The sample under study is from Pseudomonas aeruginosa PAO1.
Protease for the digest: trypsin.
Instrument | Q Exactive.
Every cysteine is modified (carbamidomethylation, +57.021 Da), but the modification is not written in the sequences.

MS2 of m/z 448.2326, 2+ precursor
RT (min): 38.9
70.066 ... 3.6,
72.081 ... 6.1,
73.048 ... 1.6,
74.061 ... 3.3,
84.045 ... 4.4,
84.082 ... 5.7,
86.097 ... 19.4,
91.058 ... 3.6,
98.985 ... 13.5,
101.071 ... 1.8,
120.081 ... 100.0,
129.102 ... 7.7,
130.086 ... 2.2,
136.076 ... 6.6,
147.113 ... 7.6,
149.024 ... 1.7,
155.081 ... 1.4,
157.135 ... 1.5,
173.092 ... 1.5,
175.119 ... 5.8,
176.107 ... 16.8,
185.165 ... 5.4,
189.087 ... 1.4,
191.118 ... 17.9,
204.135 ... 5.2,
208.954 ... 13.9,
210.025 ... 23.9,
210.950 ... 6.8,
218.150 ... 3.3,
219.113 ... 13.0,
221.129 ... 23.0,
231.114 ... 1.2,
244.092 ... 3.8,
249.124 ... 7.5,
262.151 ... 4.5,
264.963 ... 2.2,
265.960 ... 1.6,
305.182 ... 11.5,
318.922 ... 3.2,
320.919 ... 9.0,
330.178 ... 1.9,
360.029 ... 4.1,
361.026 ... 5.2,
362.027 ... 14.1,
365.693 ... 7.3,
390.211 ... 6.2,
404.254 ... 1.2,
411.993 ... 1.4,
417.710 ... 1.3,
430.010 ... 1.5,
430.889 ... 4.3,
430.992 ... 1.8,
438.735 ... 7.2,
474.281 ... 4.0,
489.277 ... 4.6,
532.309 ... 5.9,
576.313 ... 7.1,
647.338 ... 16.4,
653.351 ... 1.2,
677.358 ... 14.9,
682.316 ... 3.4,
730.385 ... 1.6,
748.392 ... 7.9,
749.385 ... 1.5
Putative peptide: FATSVQSR
Match confidence: 0.90
Modifications: none
Elemental formula: C38H62N12O13
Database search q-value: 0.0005
Organism: Pseudomonas aeruginosa
Order taken from the database: none
Marked peaks:
70.066 ... 3.6 [none],
72.081 ... 6.1 [V immonium],
73.048 ... 1.6 [none],
74.061 ... 3.3 [T immonium],
84.045 ... 4.4 [Q-NH3 immonium],
84.082 ... 5.7 [none],
86.097 ... 19.4 [none],
91.058 ... 3.6 [none],
98.985 ... 13.5 [none],
101.071 ... 1.8 [Q immonium],
120.081 ... 100.0 [F immonium],
129.102 ... 7.7 [none],
130.086 ... 2.2 [none],
136.076 ... 6.6 [none],
147.113 ... 7.6 [none],
149.024 ... 1.7 [none],
155.081 ... 1.4 [none],
157.135 ... 1.5 [none],
173.092 ... 1.5 [none],
175.119 ... 5.8 [y1],
176.107 ... 16.8 [none],
185.165 ... 5.4 [none],
189.087 ... 1.4 [none],
191.118 ... 17.9 [a2],
204.135 ... 5.2 [none],
208.954 ... 13.9 [none],
210.025 ... 23.9 [none],
210.950 ... 6.8 [none],
218.150 ... 3.3 [none],
219.113 ... 13.0 [b2],
221.129 ... 23.0 [none],
231.114 ... 1.2 [none],
244.092 ... 3.8 [none],
249.124 ... 7.5 [none],
262.151 ... 4.5 [y2],
264.963 ... 2.2 [none],
265.960 ... 1.6 [none],
305.182 ... 11.5 [none],
318.922 ... 3.2 [none],
320.919 ... 9.0 [none],
330.178 ... 1.9 [y6-H2O^2+],
360.029 ... 4.1 [none],
361.026 ... 5.2 [none],
362.027 ... 14.1 [none],
365.693 ... 7.3 [y7-H2O^2+],
390.211 ... 6.2 [y3],
404.254 ... 1.2 [none],
411.993 ... 1.4 [none],
417.710 ... 1.3 [none],
430.010 ... 1.5 [none],
430.889 ... 4.3 [none],
430.992 ... 1.8 [none],
438.735 ... 7.2 [none],
474.281 ... 4.0 [none],
489.277 ... 4.6 [y4],
532.309 ... 5.9 [none],
576.313 ... 7.1 [y5],
647.338 ... 16.4 [none],
653.351 ... 1.2 [none],
677.358 ... 14.9 [y6],
682.316 ... 3.4 [none],
730.385 ... 1.6 [y7-H2O],
748.392 ... 7.9 [y7],
749.385 ... 1.5 [none]